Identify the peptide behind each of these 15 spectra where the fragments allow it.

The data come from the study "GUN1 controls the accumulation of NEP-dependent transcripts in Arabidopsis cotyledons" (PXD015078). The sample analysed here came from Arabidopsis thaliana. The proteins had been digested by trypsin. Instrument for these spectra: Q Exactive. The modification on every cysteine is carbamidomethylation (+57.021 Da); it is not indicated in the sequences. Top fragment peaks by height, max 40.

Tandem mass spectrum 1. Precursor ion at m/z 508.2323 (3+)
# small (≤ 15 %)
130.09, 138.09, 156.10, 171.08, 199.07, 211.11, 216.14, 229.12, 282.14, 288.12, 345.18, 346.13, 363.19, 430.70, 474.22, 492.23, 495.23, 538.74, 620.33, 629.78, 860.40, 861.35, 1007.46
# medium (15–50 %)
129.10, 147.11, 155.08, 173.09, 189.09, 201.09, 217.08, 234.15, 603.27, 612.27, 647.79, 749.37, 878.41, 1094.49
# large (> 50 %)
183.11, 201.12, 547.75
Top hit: EVAESEEEKEESK
Estimated confidence: confident, 99%
Other contenders: n/a
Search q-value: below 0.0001
Matched peaks:
147.11 → y1
234.15 → y2
363.19 → y3
492.23 → y4
620.33 → y5
749.37 → y6
878.41 → y7
1007.46 → y8
1094.49 → y9
547.75 → y9++
612.27 → y10++
647.79 → y11++
229.12 → b2
129.10 → y1-H2O
130.09 → y1-NH3
216.14 → y2-H2O
345.18 → y3-H2O
173.09 → y3-H2O++
474.22 → y4-H2O
860.40 → y7-H2O
430.70 → y7-H2O++
495.23 → y8-H2O++
538.74 → y9-H2O++
603.27 → y10-H2O++
211.11 → b2-H2O
282.14 → b3-H2O
201.12 → a2
189.09 → int(ES-CO)
199.07 → int(ES-H2O)
201.09 → int(AE)
217.08 → int(ES)
288.12 → int(AES)
346.13 → int(ESE)

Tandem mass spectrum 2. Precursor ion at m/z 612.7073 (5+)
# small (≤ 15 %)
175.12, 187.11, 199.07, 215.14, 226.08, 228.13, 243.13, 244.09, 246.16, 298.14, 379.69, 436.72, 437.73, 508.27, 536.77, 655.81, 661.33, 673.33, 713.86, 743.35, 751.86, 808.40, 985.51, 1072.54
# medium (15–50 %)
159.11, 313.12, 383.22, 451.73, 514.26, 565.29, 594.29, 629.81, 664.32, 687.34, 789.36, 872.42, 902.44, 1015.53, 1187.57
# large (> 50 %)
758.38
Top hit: KGHSYSEIINESVIESVDSLNPFMHAR
Estimated confidence: confident, 99%
Other contenders: n/a
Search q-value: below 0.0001 | Organism: Arabidopsis thaliana
Matched peaks:
175.12 → y1
246.16 → y2
383.22 → y3
514.26 → y4
661.33 → y5
758.38 → y6
379.69 → y6++
872.42 → y7
436.72 → y7++
985.51 → y8
1072.54 → y9
536.77 → y9++
1187.57 → y10
594.29 → y10++
687.34 → y12++
751.86 → y13++
808.40 → y14++
789.36 → b7
902.44 → b8
451.73 → b8++
1015.53 → b9
508.27 → b9++
565.29 → b10++
629.81 → b11++
673.33 → b12++
664.32 → b12-H2O++
713.86 → b13-H2O++
159.11 → int(SV-CO)
187.11 → int(SV)
215.14 → int(EI-CO)
226.08 → int(NE-H2O)
228.13 → int(IN)
243.13 → int(EI)
244.09 → int(NE)

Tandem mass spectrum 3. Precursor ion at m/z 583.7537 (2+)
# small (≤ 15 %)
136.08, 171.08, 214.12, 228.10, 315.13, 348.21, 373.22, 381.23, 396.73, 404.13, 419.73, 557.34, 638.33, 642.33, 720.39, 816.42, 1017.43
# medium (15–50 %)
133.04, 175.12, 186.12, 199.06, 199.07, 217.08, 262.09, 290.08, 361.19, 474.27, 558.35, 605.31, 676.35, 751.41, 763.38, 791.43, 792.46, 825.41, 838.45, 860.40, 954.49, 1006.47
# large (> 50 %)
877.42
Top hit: CENSAMLGER
Estimated confidence: confident, 99%
Other contenders: n/a
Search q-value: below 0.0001
Matched peaks:
175.12 → y1
361.19 → y3
474.27 → y4
605.31 → y5
676.35 → y6
763.38 → y7
877.42 → y8
1006.47 → y9
290.08 → b2
404.13 → b3
860.40 → y8-NH3
133.04 → a1
262.09 → a2

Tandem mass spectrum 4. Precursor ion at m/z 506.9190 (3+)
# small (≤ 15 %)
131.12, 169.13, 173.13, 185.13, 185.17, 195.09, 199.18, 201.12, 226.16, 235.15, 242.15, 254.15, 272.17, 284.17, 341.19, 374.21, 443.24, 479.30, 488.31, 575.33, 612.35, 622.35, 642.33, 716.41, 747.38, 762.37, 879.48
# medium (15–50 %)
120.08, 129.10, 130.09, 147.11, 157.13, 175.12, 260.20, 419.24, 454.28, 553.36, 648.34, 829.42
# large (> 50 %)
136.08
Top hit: NPDNQAYYVLGHK
Estimated confidence: confident, 99%
Other contenders: n/a
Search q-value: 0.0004
Matched peaks:
147.11 → y1
284.17 → y2
341.19 → y3
454.28 → y4
553.36 → y5
716.41 → y6
879.48 → y7
129.10 → y1-H2O
130.09 → y1-NH3
136.08 → immonium Y

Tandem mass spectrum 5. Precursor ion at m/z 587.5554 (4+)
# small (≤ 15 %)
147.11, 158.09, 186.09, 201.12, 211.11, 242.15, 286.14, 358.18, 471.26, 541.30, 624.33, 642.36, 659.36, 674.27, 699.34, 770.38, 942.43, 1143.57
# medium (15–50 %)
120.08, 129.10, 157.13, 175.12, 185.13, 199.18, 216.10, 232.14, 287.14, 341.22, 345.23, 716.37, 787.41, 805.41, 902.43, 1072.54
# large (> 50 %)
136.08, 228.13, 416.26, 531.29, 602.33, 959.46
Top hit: VQLAETYLSQAALGDANADAIGR
Estimated confidence: confident, 99%
Other contenders: n/a
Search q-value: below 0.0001
Matched peaks:
175.12 → y1
232.14 → y2
345.23 → y3
416.26 → y4
531.29 → y5
602.33 → y6
716.37 → y7
787.41 → y8
902.43 → y9
959.46 → y10
1072.54 → y11
1143.57 → y12
228.13 → b2
341.22 → b3
541.30 → b5
805.41 → b7
158.09 → y1-NH3
699.34 → y7-NH3
770.38 → y8-NH3
942.43 → y10-NH3
211.11 → b2-NH3
624.33 → b6-H2O
157.13 → int(LA-CO)
185.13 → int(LA)
186.09 → int(AN)
201.12 → int(LS)
216.10 → int(SQ)
242.15 → int(QL)
286.14 → int(LGD)
287.14 → int(SQA)
136.08 → immonium Y

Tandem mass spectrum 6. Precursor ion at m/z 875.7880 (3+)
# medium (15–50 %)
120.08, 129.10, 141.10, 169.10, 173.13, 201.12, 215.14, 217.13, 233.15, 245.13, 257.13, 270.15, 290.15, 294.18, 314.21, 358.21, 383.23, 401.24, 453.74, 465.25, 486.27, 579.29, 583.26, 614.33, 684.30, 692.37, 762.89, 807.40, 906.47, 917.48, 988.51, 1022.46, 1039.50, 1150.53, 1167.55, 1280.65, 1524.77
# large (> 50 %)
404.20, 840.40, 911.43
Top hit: TVLFEAGQAALPFLQQAGVTCEFK
Estimated confidence: confident, 99%
Other contenders: n/a
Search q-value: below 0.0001
Matched peaks:
294.18 → y2
583.26 → y4
684.30 → y5
840.40 → y7
911.43 → y8
1039.50 → y9
1167.55 → y10
1524.77 → y13
762.89 → y13++
201.12 → b2
314.21 → b3
917.48 → b9
988.51 → b10
129.10 → y1-H2O
1022.46 → y9-NH3
1150.53 → y10-NH3
173.13 → a2
217.13 → int(PF-CO)
245.13 → int(PF)
257.13 → int(QQ)
358.21 → int(LPF)
486.27 → int(PFLQ)
614.33 → int(PFLQQ)
120.08 → immonium F

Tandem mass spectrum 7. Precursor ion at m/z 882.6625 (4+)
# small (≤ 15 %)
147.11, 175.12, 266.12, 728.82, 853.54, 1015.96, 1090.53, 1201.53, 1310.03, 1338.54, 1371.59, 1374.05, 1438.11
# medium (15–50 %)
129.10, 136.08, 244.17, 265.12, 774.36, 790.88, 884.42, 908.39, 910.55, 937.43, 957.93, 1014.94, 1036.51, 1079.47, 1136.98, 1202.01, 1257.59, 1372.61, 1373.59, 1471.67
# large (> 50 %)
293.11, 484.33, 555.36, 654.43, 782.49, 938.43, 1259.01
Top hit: [Acetyl]-ASTEPERENREDETEVNEDEDTGAQVAPIVR
Estimated confidence: probable, 90%
Other contenders: n/a
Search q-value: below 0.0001
Matched peaks:
175.12 → y1
484.33 → y4
555.36 → y5
654.43 → y6
782.49 → y7
853.54 → y8
910.55 → y9
1036.51 → y19++
728.82 → b12++
908.39 → b15++
957.93 → b16++
1014.94 → b17++
1079.47 → b18++
1136.98 → b19++
1259.01 → b21++
1373.59 → b24++

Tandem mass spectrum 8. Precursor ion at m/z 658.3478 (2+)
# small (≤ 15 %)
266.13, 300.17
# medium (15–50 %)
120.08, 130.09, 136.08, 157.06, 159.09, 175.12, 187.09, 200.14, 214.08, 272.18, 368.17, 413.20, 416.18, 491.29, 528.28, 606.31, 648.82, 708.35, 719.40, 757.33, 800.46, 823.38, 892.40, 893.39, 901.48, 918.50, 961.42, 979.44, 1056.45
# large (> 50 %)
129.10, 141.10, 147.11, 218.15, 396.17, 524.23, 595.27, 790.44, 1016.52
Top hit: IWGAYNDHVLK
Estimated confidence: possible, 60%
Other contenders: another sequence or form (possible, 40%)
Matched peaks:
147.11 → y1
1016.52 → y9
300.17 → b2
129.10 → y1-H2O
130.09 → y1-NH3
708.35 → y6-NH3
272.18 → a2
136.08 → immonium Y
159.09 → immonium W

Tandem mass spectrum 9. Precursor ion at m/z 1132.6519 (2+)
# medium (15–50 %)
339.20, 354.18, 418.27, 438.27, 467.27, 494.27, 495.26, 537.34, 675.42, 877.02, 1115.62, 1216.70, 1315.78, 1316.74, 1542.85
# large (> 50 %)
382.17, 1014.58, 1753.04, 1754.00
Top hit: GIGNGLPLGAVVTTPEIASVLASK
Estimated confidence: probable, 90%
Other contenders: n/a
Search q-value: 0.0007
Matched peaks:
418.27 → y4
675.42 → y7
1014.58 → y10
1115.62 → y11
1216.70 → y12
1315.78 → y13
1542.85 → y16
1753.04 → y18
877.02 → y18++
382.17 → b5-NH3
494.27 → b6-H2O
495.26 → b6-NH3
339.20 → int(PLGA)
438.27 → int(PLGAV)

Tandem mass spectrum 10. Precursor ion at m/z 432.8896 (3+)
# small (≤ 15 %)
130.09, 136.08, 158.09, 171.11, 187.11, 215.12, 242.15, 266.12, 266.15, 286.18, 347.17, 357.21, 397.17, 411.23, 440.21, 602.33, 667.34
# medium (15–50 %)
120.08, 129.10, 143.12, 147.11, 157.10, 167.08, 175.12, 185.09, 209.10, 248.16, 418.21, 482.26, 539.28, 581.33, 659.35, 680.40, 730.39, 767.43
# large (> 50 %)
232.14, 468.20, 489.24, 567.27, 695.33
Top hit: HAGMAVAGLAADGR
Estimated confidence: confident, 99%
Other contenders: n/a
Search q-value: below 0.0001 | Organism: Arabidopsis thaliana
Matched peaks:
175.12 → y1
232.14 → y2
347.17 → y3
418.21 → y4
489.24 → y5
602.33 → y6
659.35 → y7
730.39 → y8
209.10 → b2
266.12 → b3
397.17 → b4
468.20 → b5
567.27 → b6
695.33 → b8
158.09 → y1-NH3
215.12 → y2-NH3
440.21 → a5
539.28 → a6
667.34 → a8
143.12 → int(AV-CO)
171.11 → int(AV)
242.15 → int(AVA)

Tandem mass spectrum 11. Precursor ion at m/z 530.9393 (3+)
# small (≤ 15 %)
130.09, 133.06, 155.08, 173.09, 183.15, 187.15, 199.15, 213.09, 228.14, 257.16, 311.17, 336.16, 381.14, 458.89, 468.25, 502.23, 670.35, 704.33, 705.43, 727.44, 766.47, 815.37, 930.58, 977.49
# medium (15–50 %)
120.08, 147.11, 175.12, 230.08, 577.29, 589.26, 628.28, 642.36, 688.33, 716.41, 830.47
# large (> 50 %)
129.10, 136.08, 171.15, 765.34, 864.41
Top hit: VVQADTIVHCTGYK
Estimated confidence: confident, 99%
Other contenders: n/a
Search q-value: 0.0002 | Organism: Arabidopsis thaliana
Matched peaks:
147.11 → y1
468.25 → y4
628.28 → y5
765.34 → y6
864.41 → y7
977.49 → y8
199.15 → b2
129.10 → y1-H2O
130.09 → y1-NH3
688.33 → y12-NH3++
171.15 → a2
228.14 → int(VQ)
136.08 → immonium Y

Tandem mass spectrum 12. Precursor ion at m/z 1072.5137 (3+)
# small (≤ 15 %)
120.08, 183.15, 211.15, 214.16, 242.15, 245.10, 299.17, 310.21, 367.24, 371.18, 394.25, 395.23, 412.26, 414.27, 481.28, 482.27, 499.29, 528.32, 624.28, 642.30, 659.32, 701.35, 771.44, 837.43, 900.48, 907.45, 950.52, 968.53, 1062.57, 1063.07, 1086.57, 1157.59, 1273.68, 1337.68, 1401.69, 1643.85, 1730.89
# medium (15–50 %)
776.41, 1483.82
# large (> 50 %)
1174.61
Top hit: AGFYDIGIGAGLESM[Oxidation]TTNPM[Oxidation]AWEGSVNPAVK
Estimated confidence: probable, 90%
Other contenders: n/a
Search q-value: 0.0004 | Organism: Arabidopsis thaliana
Matched peaks:
414.27 → y4
528.32 → y5
771.44 → y8
900.48 → y9
1086.57 → y10
1401.69 → y13
701.35 → y13++
120.08 → immonium F

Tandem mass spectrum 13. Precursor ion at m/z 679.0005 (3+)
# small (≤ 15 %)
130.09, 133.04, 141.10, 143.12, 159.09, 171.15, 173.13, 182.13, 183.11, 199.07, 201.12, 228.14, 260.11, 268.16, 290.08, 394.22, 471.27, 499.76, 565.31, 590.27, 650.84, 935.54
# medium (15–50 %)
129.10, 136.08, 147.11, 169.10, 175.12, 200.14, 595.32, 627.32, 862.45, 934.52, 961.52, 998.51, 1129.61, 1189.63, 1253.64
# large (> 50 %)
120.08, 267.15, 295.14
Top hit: FFVVCEPGTPHM[Oxidation]ESLLR
Estimated confidence: probable, 90%
Other contenders: n/a
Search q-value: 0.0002 | Organism: Arabidopsis thaliana
Matched peaks:
175.12 → y1
998.51 → y8
499.76 → y8++
1253.64 → y11
627.32 → y11++
295.14 → b2
394.22 → b3
934.52 → y8-CH4SO
1189.63 → y11-CH4SO
595.32 → y11-CH4SO++
267.15 → a2
173.13 → int(SL-CO)
183.11 → int(SL-H2O)
201.12 → int(SL)
260.11 → int(VC)
290.08 → int(CE)
120.08 → immonium F
133.04 → immonium C(cam)

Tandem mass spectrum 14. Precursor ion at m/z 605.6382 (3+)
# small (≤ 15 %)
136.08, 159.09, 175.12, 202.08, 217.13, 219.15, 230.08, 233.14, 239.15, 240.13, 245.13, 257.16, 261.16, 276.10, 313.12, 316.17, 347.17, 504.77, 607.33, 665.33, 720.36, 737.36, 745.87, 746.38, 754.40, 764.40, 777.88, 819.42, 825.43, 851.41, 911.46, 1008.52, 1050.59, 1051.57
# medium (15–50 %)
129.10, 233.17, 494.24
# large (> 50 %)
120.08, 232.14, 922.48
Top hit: IFDNM[Oxidation]QKPAFIFDGR
Estimated confidence: confident, 99%
Other contenders: n/a
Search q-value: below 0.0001 | Organism: Arabidopsis thaliana
Matched peaks:
175.12 → y1
232.14 → y2
347.17 → y3
494.24 → y4
607.33 → y5
754.40 → y6
825.43 → y7
922.48 → y8
1050.59 → y9
720.36 → y12++
777.88 → y13++
851.41 → y14++
261.16 → b2
737.36 → y6-NH3
745.87 → y13-CH4SO++
233.17 → a2
202.08 → int(DN-CO)
230.08 → int(DN)
257.16 → int(QK)
276.10 → int(M[Oxidation]Q)
316.17 → int(PAF)
120.08 → immonium F
746.38 → y13-CH4SO++ isotope

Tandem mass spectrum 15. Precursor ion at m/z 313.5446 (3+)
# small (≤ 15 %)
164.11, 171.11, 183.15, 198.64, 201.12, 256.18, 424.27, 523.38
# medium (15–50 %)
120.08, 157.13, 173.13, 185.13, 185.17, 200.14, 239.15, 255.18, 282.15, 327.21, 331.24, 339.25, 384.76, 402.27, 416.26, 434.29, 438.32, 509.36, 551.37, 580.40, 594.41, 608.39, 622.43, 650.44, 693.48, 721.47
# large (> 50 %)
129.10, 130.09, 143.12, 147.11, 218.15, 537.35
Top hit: AVRPIALAK
Estimated confidence: confident, 99%
Other contenders: n/a
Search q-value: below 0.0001
Matched peaks:
147.11 → y1
218.15 → y2
331.24 → y3
402.27 → y4
384.76 → y7++
434.29 → y8++
171.11 → b2
327.21 → b3
164.11 → b3++
537.35 → b5
608.39 → b6
721.47 → b7
129.10 → y1-H2O
130.09 → y1-NH3
200.14 → y2-H2O
201.12 → y2-NH3
143.12 → a2
509.36 → a5
580.40 → a6
693.48 → a7
157.13 → int(IA-CO)
185.13 → int(IA)
256.18 → int(VR)